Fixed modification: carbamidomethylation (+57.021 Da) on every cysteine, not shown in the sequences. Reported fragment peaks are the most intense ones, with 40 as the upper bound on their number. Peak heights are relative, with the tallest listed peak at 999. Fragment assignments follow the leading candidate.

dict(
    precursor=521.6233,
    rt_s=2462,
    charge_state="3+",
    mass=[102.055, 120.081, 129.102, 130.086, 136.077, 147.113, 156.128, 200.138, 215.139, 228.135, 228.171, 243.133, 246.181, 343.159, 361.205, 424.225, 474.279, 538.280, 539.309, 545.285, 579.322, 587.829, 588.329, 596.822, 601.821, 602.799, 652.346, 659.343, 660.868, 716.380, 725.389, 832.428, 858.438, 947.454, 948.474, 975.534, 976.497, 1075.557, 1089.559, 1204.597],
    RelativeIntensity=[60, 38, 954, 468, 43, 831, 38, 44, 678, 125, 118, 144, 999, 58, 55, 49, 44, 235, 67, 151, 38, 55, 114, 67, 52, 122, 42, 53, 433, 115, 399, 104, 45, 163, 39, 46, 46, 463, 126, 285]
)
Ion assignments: 102.055 -> imm(E); 120.081 -> imm(F); 129.102 -> y(1)-H2O; 130.086 -> y(1)-NH3; 147.113 -> y(1); 200.138 -> int NL-CO; 215.139 -> a(2); 228.135 -> int NL; 228.171 -> y(2)-H2O; 243.133 -> b(2); 246.181 -> y(2); 343.159 -> int NLD; 361.205 -> y(3); 539.309 -> y(9)++; 545.285 -> b(9)++; 588.329 -> y(5); 596.822 -> y(10)++; 601.821 -> b(10)++; 652.346 -> y(11)-NH3++; 659.343 -> b(11)++; 660.868 -> y(11)++; 716.380 -> y(12)-H2O++; 725.389 -> y(12)++; 858.438 -> b(7)-H2O; 975.534 -> b(8); 1089.559 -> b(9)
Sequence: LEKDRFSVNLDVK
Confidence: 99%
Mods: none
Calculated mass: 1561.8464 Da
Precursor error: +1.1 ppm
Explained intensity: 78%
Bonds covered: 9 of 12
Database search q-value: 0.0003
Species: Homo sapiens
Observed mass: 1561.848 Da
Stretches of unproven order: R5-V8

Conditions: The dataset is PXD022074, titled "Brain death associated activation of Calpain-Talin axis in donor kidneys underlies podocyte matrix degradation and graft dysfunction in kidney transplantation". organism=Homo sapiens. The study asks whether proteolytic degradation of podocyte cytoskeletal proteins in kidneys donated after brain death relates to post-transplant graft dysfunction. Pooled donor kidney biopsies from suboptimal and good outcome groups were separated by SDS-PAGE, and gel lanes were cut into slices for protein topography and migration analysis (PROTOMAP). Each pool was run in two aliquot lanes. Sample conditions: run type: fraction series; material: kidney cortex biopsy, pooled; fraction: gel slice 20. enzyme=trypsin. Measured on Q Exactive HF.